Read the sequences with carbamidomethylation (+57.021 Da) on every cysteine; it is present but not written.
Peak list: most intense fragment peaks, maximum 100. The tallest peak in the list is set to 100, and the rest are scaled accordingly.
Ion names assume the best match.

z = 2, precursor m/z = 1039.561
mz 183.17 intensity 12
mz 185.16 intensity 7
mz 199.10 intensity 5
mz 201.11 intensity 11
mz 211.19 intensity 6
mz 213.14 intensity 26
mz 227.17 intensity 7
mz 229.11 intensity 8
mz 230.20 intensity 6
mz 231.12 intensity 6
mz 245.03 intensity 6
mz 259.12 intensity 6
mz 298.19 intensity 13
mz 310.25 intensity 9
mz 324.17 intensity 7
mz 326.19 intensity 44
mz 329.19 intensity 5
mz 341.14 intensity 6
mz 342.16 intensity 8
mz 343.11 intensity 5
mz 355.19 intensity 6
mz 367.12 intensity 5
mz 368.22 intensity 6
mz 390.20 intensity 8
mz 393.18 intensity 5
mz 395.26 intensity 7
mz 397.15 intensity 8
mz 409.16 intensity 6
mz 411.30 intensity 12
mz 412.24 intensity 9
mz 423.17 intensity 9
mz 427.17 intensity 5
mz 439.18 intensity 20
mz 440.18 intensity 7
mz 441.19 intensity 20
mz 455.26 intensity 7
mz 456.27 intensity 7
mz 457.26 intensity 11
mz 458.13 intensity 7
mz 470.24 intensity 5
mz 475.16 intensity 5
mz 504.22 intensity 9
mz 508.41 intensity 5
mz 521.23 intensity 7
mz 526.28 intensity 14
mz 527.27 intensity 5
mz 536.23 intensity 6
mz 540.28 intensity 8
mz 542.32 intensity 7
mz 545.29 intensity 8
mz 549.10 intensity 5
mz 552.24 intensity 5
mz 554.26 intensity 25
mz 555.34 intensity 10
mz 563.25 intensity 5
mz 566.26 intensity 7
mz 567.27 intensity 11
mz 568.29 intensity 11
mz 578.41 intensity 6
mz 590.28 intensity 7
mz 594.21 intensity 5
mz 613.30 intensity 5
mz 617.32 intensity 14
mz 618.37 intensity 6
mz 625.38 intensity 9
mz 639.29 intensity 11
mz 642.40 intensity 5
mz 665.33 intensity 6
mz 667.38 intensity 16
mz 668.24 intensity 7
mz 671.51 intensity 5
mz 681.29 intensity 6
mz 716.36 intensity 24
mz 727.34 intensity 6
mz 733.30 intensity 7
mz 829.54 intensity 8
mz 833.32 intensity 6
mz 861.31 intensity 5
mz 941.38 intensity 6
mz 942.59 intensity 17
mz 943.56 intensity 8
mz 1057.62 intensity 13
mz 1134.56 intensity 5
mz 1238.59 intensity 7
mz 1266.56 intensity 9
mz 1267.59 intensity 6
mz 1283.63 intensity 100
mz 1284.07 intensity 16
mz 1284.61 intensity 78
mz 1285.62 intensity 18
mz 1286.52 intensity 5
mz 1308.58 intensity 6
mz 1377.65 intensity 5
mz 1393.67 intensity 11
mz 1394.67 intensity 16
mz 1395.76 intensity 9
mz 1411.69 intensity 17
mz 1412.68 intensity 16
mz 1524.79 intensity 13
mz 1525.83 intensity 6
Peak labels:
390.20,y3 +NTR
504.22,y4 +N
617.32,y5 +L
716.36,y6 +V
829.54,y7 +L
942.59,y8 +L
1057.62,y9 +D
1283.63,y11 +PE
642.40,y11^2
1411.69,y12 +Q
1524.79,y13 +L
229.11,b2 +DL
326.19,b3 +P
441.19,b4 +D
554.26,b5 +L
667.38,b6 +L
259.12,y2-NH3
1266.56,y11-NH3
1393.67,y12-H2O
1394.67,y12-NH3
211.19,b2-H2O
423.17,b4-H2O
536.23,b5-H2O
201.11,a2
298.19,a3
526.28,a5
639.29,a6
555.34,b5 isotope
618.37,y5 isotope
668.24,b6 isotope
943.56,y8 isotope
1267.59,y11-NH3 isotope
1395.76,y12-NH3 isotope
1412.68,y12 isotope
1525.83,y13 isotope
Leading candidate: DLPDLLQPEDLLVLNNTR (confidence 0.99)
Modifications: none | Bonds covered: 13 of 17 | Order not shown by the fragments: D1-L2, P8-E9, N16-R18

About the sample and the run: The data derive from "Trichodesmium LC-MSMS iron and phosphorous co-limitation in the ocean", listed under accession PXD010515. This sample is of Trichodesmium erythraeum IMS101 origin. Recorded for this sample: strain: IMS101. The protease used was trypsin. Data were collected on Orbitrap Fusion. Fragment tolerance: 0.5 m/z.